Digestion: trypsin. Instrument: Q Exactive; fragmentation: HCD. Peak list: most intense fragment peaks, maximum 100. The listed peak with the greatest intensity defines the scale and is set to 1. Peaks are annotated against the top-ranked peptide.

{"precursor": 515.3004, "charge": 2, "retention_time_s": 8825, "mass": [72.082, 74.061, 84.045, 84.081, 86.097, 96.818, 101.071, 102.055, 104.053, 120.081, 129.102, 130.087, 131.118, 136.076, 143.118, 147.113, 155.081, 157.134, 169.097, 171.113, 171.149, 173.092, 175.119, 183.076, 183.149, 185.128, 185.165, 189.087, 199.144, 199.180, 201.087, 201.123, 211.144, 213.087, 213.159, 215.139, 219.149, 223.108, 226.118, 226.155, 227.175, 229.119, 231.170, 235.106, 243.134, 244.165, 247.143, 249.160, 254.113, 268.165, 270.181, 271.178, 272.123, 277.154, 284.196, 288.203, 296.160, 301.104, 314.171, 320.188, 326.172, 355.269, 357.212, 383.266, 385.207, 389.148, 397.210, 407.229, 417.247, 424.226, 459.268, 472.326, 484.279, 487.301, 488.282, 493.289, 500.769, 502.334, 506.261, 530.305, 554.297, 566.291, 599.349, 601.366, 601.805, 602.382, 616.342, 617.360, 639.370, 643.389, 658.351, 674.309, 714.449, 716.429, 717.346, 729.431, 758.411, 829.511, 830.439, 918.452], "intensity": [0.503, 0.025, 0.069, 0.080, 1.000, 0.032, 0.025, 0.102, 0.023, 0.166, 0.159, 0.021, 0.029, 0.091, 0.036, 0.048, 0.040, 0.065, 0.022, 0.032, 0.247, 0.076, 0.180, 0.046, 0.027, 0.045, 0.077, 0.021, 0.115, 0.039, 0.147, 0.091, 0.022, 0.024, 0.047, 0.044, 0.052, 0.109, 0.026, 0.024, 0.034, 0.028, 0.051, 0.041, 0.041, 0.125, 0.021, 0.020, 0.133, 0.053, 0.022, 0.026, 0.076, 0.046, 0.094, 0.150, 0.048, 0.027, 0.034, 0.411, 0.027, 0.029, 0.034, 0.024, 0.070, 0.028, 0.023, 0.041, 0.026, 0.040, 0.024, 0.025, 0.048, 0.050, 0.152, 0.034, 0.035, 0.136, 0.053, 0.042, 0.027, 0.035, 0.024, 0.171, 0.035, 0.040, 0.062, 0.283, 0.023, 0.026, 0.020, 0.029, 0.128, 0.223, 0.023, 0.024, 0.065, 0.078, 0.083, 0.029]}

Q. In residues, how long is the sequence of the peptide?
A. Its length is 9 residues.

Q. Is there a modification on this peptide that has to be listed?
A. No, nothing to report.

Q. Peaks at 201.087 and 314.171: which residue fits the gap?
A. Taking the difference yields 113.084, in agreement with leucine or isoleucine (L/I), residue mass 113.084.

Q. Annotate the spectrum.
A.
* 175.119 = y1 +R
* 288.203 = y2 +L
* 502.334 = y4 +TI
* 617.360 = y5 +D
* 716.429 = y6 +V
* 829.511 = y7 +I
* 201.087 = b2 +EA
* 314.171 = b3 +I
* 271.178 = y2-NH3
* 599.349 = y5-H2O
* 183.076 = b2-H2O
* 296.160 = b3-H2O
* 102.055 = a1
* 173.092 = a2
* 284.196 = int AIV
* 72.082 = immonium V
* 74.061 = immonium T
* 84.045 = immonium E-H2O
* 86.097 = immonium L/I

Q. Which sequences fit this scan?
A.
1. EAIVDTILR - confident, 99%

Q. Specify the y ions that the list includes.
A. y1, y2, y4, y5, y6 and y7.

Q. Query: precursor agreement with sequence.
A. Taking 515.3006 as the calculated m/z, the error equals -0.4 ppm.

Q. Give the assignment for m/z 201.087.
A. mz=201.087; ion=b2; description=the first 2 residues (EA), charge 1+

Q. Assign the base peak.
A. The annotation at m/z 86.097 is immonium L/I, which stands for the immonium ion of leucine or isoleucine.